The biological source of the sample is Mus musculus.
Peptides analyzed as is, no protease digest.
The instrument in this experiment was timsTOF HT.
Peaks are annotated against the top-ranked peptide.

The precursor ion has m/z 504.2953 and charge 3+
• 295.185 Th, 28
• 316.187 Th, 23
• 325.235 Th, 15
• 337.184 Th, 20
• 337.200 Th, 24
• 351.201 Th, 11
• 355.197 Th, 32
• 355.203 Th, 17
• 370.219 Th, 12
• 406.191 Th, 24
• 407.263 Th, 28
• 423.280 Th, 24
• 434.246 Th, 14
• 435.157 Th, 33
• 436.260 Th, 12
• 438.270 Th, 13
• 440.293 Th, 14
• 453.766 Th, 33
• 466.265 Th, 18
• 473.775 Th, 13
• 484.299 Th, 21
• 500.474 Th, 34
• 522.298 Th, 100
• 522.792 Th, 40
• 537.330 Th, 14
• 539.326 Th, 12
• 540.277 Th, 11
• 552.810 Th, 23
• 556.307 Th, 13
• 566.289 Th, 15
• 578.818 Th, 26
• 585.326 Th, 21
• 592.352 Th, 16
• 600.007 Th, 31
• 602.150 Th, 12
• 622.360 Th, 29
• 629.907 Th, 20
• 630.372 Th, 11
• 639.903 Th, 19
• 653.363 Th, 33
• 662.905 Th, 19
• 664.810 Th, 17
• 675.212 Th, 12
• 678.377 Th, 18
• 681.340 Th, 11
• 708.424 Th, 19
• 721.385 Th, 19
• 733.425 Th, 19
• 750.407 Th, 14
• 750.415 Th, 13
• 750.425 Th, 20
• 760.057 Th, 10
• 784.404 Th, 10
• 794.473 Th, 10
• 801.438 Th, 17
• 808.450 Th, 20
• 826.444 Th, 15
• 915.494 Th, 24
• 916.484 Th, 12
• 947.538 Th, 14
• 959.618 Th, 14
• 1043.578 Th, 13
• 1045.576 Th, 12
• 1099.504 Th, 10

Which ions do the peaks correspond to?
407.263  y3 +LFK
592.352  y5 +NA
721.385  y6 +E
473.775  y8++ +PK
1043.578  y9 +P
522.298  y9++
622.360  y11++ +SL
355.197  b4
552.810  b11++
337.184  b4-H2O
540.277  internal-PKENA
566.289  internal-PPKEN
653.363  internal-PKENAL

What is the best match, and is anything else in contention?
PAVSLPPKENALFK 99%

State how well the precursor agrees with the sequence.
Calc. m/z 504.2924, error +5.7 ppm.